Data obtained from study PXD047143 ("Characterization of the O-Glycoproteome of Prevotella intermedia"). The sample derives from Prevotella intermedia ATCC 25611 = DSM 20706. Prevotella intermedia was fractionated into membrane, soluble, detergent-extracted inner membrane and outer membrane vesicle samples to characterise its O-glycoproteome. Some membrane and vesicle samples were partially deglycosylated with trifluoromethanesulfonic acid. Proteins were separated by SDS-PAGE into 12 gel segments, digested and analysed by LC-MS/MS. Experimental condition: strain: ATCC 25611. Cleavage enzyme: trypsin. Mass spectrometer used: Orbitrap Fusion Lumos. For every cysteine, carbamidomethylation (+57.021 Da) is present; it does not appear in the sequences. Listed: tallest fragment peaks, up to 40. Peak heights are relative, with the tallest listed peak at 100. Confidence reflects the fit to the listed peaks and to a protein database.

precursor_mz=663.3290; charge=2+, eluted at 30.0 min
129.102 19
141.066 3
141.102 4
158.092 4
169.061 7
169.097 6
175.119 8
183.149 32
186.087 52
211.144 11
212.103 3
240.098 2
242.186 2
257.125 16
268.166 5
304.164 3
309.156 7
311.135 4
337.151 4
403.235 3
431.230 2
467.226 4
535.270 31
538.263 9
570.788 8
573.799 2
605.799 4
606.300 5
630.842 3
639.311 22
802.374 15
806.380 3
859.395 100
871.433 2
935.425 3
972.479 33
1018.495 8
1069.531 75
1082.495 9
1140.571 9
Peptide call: ANAPIGYTAYER
Confidence in the match: 99%
Close rivals: nothing close
Modifications: none
Molecular formula: C59H88N16O19
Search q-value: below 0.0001
Ion assignments:
| m/z | ion |
|---|---|
| 859.395 | y7 |
| 1069.531 | y9 |
| 186.087 | b2 |
| 972.479 | y8 |
| 183.149 | internal PI-CO |
| 535.270 | y9++ |
| 639.311 | y5 |
| 257.125 | b3 |
| 802.374 | y6 |
| 211.144 | internal PI |
| 538.263 | y4 |
| 1140.571 | y10 |
| 175.119 | y1 |
| 570.788 | y10++ |
| 169.061 | b2-NH3 |
| 169.097 | internal AP |
| 268.166 | internal PIG |
| 337.151 | b4-NH3 |
| 467.226 | y3 |
| 158.092 | a2 |
| 141.102 | internal AP-CO |
| 304.164 | y2 |
| 240.098 | b3-NH3 |
| 431.230 | internal PIGY |